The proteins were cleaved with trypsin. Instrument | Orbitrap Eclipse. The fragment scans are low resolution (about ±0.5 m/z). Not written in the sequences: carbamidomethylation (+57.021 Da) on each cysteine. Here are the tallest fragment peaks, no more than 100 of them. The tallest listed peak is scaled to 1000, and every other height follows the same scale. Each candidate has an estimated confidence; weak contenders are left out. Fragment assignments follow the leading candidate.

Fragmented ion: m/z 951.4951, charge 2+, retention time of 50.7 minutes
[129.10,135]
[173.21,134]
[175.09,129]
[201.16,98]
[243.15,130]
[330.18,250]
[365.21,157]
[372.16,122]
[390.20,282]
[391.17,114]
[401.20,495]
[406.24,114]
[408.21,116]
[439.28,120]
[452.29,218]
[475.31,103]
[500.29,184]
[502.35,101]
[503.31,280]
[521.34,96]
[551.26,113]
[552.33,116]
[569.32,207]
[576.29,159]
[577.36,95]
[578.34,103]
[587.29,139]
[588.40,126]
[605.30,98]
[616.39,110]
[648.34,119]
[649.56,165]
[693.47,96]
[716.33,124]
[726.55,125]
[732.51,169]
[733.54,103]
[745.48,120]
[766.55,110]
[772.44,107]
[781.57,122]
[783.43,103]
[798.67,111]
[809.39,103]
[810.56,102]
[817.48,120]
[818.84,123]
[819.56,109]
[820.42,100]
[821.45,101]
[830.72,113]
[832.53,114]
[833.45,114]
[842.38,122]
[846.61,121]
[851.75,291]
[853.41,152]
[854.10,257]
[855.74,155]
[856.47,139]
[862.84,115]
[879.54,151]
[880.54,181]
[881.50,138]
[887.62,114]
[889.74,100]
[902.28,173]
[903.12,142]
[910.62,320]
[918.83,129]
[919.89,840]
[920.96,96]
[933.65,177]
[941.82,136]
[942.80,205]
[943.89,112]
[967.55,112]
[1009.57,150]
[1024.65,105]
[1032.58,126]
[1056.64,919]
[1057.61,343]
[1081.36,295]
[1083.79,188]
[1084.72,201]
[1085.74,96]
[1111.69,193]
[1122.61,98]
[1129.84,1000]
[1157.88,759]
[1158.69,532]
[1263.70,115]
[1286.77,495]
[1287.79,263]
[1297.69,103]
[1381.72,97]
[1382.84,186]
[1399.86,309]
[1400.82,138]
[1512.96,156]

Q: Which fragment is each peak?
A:
576.29,y_5
732.51,y_6
1056.64,y_9
1157.88,y_10
1286.77,y_11
1399.86,y_12
1512.96,y_13
830.72,y_14 2+
243.15,b_2
390.20,b_3
503.31,b_4
616.39,b_5
745.48,b_6
846.61,b_7
1382.84,y_12-NH3
372.16,b_3-H2O
475.31,a_4
942.80,parent-H2O 2+
733.54,y_6 13C
1057.61,y_9 13C
1158.69,y_10 13C
1287.79,y_11 13C
1400.82,y_12 13C

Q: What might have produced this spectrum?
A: LEM[Oxidation]LLETPQVRPCATK
Posterior probability: 98%
Alternatives: none in contention

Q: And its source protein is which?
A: Uncharacterized protein (TGME49_229640, S8F075), residues 601 to 616.

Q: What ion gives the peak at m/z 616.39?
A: The peak at m/z 616.39 is assigned to b_5, which represents the first 5 residues (LEMLL), charge 1+.

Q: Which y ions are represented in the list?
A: y5, y6, y9, y10, y11, y12, y13 and y14.